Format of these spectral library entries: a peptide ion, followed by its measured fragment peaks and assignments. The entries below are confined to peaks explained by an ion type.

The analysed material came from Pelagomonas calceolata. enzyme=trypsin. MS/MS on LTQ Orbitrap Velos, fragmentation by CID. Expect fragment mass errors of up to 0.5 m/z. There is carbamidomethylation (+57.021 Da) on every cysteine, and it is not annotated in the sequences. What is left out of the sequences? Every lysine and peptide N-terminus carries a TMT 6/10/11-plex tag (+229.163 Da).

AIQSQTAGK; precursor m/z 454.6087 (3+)
- 301.24 ... 925 <b1>
- 303.24 ... 1197 <y4++>
- 376.37 ... 2218 <y1>
- 414.37 ... 2247 <b2>
- 420.83 ... 10000 <b6-H2O++>
- 429.85 ... 4008 <b6++>
- 433.36 ... 3585 <y2>
- 465.58 ... 1954 <b7++>
- 486.33 ... 882 <y3-H2O>
- 504.40 ... 5650 <y3>
- 505.39 ... 939 <y3 13C>
- 542.39 ... 5021 <b3>
- 543.23 ... 1363 <b3 13C>
- 605.42 ... 1799 <y4>
- 629.49 ... 1816 <b4>
- 757.48 ... 1136 <b5>
Chance of being right: 99%

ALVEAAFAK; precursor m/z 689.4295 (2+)
- 273.44 ... 1982 <a1>
- 301.27 ... 6060 <b1>
- 376.36 ... 4736 <y1>
- 377.30 ... 775 <y1 13C>
- 386.29 ... 2128 <a2>
- 414.38 ... 8706 <b2>
- 415.38 ... 1439 <b2 13C>
- 447.42 ... 5337 <y2>
- 448.33 ... 885 <y2 13C>
- 485.43 ... 1667 <a3>
- 513.46 ... 6958 <b3>
- 514.42 ... 1705 <b3 13C>
- 594.53 ... 6309 <y3>
- 595.50 ... 1687 <y3 13C>
- 614.51 ... 1039 <a4>
- 642.57 ... 10000 <b4>
- 643.54 ... 3677 <b4 13C>
- 665.52 ... 4871 <y4>
- 666.50 ... 838 <y4 13C>
- 713.59 ... 5332 <b5>
- 714.65 ... 1345 <b5 13C>
- 736.60 ... 7969 <y5>
- 737.60 ... 2164 <y5 13C>
- 756.64 ... 1256 <a6>
- 784.62 ... 5269 <b6>
- 785.62 ... 2089 <b6 13C>
- 865.64 ... 8335 <y6>
- 866.66 ... 3821 <y6 13C>
- 931.67 ... 3047 <b7>
- 932.69 ... 1720 <b7 13C>
- 964.73 ... 4836 <y7>
- 965.70 ... 2439 <y7 13C>
- 1002.72 ... 1681 <b8>
- 1003.69 ... 1367 <b8 13C>
- 1077.79 ... 2795 <y8>
- 1078.80 ... 1724 <y8 13C>
Chance of being right: 99%

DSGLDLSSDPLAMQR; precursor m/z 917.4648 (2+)
- 345.19 ... 405 <b1>
- 489.27 ... 264 <b3>
- 574.30 ... 254 <a4>
- 602.27 ... 338 <b4>
- 698.39 ... 531 <y6-NH3>
- 715.43 ... 10000 <y6>
- 716.41 ... 3245 <y6 13C>
- 717.37 ... 3750 <b5>
- 718.36 ... 735 <b5 13C>
- 830.53 ... 827 <b6 or y7>
- 1101.59 ... 471 <b9-H2O>
- 1102.58 ... 163 <b9-H2O 13C>
- 1117.64 ... 1830 <y10>
- 1118.63 ... 1138 <y10 13C>
- 1119.60 ... 6465 <b9>
- 1120.59 ... 2661 <b9 13C>
- 1232.63 ... 205 <y11>
- 1233.68 ... 109 <y11 13C>
- 1329.70 ... 153 <b11>
- 1400.70 ... 163 <b12>
- 1401.76 ... 115 <b12 13C>
- 1489.79 ... 412 <y14>
- 1490.71 ... 206 <y14 13C>
- 1531.80 ... 129 <b13>
Chance of being right: 99%